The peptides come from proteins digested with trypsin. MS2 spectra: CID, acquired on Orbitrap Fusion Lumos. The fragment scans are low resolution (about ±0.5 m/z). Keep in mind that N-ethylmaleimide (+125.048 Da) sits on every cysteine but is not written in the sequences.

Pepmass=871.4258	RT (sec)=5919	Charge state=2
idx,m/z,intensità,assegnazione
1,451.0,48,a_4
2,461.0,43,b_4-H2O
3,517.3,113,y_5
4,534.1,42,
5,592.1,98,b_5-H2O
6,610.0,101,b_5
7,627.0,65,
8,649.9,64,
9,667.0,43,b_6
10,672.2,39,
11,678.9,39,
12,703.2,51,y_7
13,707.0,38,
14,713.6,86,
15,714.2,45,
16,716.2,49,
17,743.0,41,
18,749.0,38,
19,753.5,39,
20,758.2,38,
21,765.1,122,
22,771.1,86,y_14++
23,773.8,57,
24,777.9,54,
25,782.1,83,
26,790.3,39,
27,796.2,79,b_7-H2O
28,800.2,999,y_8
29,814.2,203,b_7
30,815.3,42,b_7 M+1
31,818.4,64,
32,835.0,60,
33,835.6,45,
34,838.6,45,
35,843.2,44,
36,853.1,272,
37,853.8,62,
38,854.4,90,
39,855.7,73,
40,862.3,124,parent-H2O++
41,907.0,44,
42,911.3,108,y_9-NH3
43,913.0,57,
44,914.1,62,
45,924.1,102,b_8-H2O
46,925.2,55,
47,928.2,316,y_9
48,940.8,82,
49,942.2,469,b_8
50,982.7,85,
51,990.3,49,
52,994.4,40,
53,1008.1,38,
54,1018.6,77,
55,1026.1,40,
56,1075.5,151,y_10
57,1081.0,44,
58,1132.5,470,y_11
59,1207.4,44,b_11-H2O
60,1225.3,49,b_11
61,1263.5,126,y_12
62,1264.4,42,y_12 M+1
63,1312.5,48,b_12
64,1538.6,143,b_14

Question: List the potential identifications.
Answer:
1) SLDYMGFQPGESLLGK, very high, 99%

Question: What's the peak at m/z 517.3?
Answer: m/z 517.3 is assigned as y_5, that is, the last 5 residues (SLLGK), charge 1+.

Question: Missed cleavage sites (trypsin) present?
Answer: Zero missed sites.